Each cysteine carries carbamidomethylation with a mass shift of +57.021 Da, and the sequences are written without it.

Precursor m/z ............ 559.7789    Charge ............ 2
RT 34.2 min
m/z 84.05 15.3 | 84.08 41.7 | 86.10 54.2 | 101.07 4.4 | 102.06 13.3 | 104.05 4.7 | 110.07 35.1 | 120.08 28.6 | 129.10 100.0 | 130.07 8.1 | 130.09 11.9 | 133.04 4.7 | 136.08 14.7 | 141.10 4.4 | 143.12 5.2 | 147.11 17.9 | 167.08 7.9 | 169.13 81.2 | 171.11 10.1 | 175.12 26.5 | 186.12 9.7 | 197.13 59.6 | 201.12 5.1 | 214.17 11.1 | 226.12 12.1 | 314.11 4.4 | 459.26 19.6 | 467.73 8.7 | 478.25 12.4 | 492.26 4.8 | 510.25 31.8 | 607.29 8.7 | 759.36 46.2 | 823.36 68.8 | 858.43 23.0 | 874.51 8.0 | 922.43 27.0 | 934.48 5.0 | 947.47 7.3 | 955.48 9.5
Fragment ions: a(2) at 169.13, y(7) at 823.36, b(2) at 197.13, immonium L/I at 86.10, y(7)-64 at 759.36, y(9)^2+ at 510.25, y(8) at 922.43, y(1) at 175.12, y(8)-64 at 858.43, immonium E-18 at 84.05, immonium E at 102.06, y(9)-64^2+ at 478.25, internal LG at 171.11, y(9)-64 at 955.48, y(5) at 607.29, internal LG-28 at 143.12, y(4) at 492.26, immonium M at 104.05
Call: VPVSEDM(ox)LGR
How sure: 99%
Not ruled out: n/a
Elemental formula: C46H79N13O17S
Monoisotopic mass: 1117.5438 Da
Bond coverage: 6 of 9
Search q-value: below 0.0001
Protein match: Vacuolar proton pump subunit B (DPMN_165853, A0A9D4EXM6)
Species: Dreissena polymorpha

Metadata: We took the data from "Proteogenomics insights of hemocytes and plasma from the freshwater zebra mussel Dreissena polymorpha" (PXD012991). Species of origin: Dreissena polymorpha. Peptides were produced with trypsin as the protease. Instrument = Q Exactive.